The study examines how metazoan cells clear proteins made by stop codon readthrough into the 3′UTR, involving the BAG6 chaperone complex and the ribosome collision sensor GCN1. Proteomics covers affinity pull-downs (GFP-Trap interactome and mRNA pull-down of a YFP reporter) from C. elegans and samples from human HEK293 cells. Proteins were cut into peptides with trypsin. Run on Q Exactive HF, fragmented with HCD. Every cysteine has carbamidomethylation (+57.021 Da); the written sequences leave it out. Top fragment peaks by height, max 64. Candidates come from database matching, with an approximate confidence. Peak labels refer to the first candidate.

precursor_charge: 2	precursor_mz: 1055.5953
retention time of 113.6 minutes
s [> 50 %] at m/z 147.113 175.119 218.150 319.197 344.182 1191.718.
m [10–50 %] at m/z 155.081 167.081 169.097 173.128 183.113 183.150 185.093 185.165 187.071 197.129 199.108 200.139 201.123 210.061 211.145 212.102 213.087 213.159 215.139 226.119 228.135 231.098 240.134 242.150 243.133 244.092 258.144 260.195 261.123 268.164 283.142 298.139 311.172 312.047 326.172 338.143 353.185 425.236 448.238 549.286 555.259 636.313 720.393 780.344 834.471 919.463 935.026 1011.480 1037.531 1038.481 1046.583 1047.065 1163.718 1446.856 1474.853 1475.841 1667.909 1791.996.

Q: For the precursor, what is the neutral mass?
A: 2109.176 Da, from (m/z − 1.00728) × 2.

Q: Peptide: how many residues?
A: It contains 20 residues.

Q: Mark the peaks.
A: 147.113 -> y1+; 218.150 -> y2+; 319.197 -> y3+; 448.238 -> y4+; 549.286 -> y5+; 636.313 -> y6+; 919.463 -> y9+; 1667.909 -> y16+; 834.471 -> y16++; 243.133 -> b2+; 344.182 -> b3+; 1191.718 -> b11+; 1474.853 -> b14+; 1791.996 -> b17+; 200.139 -> y2-H2O+; 201.123 -> y2-NH3+; 720.393 -> y14-H2O++; 326.172 -> b3-H2O+; 425.236 -> b4-H2O+; 215.139 -> a2+; 1163.718 -> a11+; 1046.583 -> precursor-H2O++; 1047.065 -> precursor-NH3++; 167.081 -> internal PS-H2O; 183.150 -> internal PL-CO; 185.093 -> internal PS; 197.129 -> internal VP; 199.108 -> internal PT; 211.145 -> internal PL; 213.087 -> internal ET-H2O; 231.098 -> internal ET

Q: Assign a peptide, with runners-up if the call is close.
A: LETVPLRPTALPSVSTETAK
Assignment confidence: 99%

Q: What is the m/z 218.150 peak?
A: mz=218.150; ion=y2+; description=the last 2 residues (AK), charge 1+